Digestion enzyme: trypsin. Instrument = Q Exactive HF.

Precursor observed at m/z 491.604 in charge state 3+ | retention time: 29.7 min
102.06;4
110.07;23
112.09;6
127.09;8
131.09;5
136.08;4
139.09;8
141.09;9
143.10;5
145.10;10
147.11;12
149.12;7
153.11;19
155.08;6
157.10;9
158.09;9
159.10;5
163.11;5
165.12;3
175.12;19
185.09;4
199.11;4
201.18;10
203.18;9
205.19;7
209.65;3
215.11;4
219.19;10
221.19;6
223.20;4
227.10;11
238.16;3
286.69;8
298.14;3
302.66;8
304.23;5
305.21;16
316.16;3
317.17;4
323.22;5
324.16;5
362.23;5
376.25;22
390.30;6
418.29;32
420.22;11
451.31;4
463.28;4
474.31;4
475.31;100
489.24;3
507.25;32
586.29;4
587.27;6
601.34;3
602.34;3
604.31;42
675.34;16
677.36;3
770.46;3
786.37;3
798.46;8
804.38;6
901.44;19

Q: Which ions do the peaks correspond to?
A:
175.12  y1
420.22  y4
507.25  y5
604.31  y6
302.66  y6++
675.34  y7
804.38  y8
901.44  y9
418.29  b1
475.31  b2
798.46  b5
158.09  y1-NH3
215.11  y2-NH3
316.16  y3-NH3
489.24  y5-H2O
586.29  y6-H2O
587.27  y6-NH3
786.37  y8-H2O
390.30  a1
127.09  internal GP-CO
155.08  internal GP
157.10  internal PS-CO
185.09  internal PS
199.11  internal PE-CO
227.10  internal PE
324.16  internal PPE
102.06  immonium E
112.09  immonium R-NH3

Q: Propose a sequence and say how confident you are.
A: [iTRAQ8plex]-LGPPEAPSSTGR
P(correct): 99%

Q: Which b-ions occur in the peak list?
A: b1, b2 and b5.

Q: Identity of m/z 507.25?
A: m/z 507.25 is identified as y5, representing the last 5 residues (SSTGR), charge 1+.

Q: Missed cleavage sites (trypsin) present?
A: The peptide contains none.